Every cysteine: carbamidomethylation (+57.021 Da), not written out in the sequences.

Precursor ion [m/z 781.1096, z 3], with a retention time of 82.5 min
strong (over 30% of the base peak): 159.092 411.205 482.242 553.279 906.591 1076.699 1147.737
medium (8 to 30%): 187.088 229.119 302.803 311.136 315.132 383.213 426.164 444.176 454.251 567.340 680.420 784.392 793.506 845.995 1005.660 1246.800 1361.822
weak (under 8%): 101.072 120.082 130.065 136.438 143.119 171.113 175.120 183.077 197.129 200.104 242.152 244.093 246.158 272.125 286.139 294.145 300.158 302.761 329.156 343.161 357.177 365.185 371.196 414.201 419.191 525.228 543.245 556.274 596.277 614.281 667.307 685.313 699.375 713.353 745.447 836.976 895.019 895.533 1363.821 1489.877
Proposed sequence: (pyro)-QLWAAVEAQDVAAVLLLLAHAR
Estimated confidence: very high, 99%
Theoretical neutral mass: 2340.2954 Da; Bonds covered: 17 of 21; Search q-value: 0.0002
Peak annotations: [(175.120, "y1"), (246.158, "y2"), (383.213, "y3"), (454.251, "y4"), (567.340, "y5"), (680.420, "y6"), (793.506, "y7"), (906.591, "y8"), (1005.660, "y9"), (1076.699, "y10"), (1147.737, "y11"), (1246.800, "y12"), (1361.822, "y13"), (1489.877, "y14"), (745.447, "y14++"), (895.019, "y17++"), (411.205, "b3"), (482.242, "b4"), (553.279, "b5"), (836.976, "y16-NH3++"), (197.129, "a2"), (143.119, "int. AV-CO"), (171.113, "int. AV"), (200.104, "int. AQ"), (229.119, "int. VE"), (242.152, "int. AAV"), (244.093, "int. QD"), (286.139, "int. DVA"), (300.158, "int. AVE"), (315.132, "int. AQD"), (343.161, "int. QDV"), (357.177, "int. DVAA"), (371.196, "int. AAVE"), (414.201, "int. AQDV"), (444.176, "int. EAQD"), (101.072, "immonium Q"), (159.092, "immonium W")]

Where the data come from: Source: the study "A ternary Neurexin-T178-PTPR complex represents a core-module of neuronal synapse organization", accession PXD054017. Organisms in this study: Mus musculus and Rattus norvegicus. Multi-epitope affinity purifications with many antibodies against synaptic proteins, using solubilized mouse brain membranes, were analysed by label-free MS to map trans-synaptic protein networks; IgG and target-knockout APs serve as negative controls. Knockdown of the tetraspanin T178B in cultured neurons tested its role in the Neurexin-T178-PTPR core module. The sample was digested using trypsin. Peptide fragmentation: HCD.